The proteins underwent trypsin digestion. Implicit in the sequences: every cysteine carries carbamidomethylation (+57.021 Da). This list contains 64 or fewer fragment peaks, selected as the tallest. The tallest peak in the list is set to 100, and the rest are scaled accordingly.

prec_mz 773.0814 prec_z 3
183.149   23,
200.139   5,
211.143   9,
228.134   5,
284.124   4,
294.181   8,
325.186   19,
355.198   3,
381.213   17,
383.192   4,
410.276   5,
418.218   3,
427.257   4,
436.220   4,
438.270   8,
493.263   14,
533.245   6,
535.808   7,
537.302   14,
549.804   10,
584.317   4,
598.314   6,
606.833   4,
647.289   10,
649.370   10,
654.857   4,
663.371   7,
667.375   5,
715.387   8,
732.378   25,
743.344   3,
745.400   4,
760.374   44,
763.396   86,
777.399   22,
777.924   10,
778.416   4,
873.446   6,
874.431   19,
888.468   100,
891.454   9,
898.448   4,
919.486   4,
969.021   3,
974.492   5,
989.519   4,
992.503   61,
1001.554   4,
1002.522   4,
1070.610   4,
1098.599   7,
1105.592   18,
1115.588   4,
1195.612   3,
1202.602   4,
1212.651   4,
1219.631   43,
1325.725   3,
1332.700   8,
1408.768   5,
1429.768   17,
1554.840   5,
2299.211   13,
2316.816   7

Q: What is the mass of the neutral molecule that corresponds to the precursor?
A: First m/z − 1.00728, then × 3: 2316.222 Da.

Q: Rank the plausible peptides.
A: GGFRDNLKPINITQPEGVSFK
Confidence: confident

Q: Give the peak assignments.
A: 294.181 (y2), 381.213 (y3), 537.302 (y5), 763.396 (y7), 891.454 (y8), 992.503 (y9), 1105.592 (y10), 1219.631 (y11), 1332.700 (y12), 1429.768 (y13), 715.387 (y13^2), 418.218 (b4), 533.245 (b5), 647.289 (b6), 760.374 (b7), 888.468 (b8), 493.263 (b9^2), 1098.599 (b10), 549.804 (b10^2), 1212.651 (b11), 606.833 (b11^2), 1325.725 (b12), 663.371 (b12^2), 1554.840 (b14), 777.924 (b14^2), 919.486 (b17^2), 969.021 (b18^2), 873.446 (y8-18), 874.431 (y8-17), 974.492 (y9-18), 1202.602 (y11-17), 743.344 (b7-17), 436.220 (b8-17^2), 1195.612 (b11-17), 598.314 (b11-17^2), 654.857 (b12-17^2), 1408.768 (b13-18), 732.378 (a7), 1070.610 (a10), 183.149 (internal PI-28), 200.139 (internal NL-28), 211.143 (internal PI), 228.134 (internal NL), 284.124 (internal PEG), 325.186 (internal PIN), 383.192 (internal PEGV), 438.270 (internal PINI), 667.375 (internal PINITQ)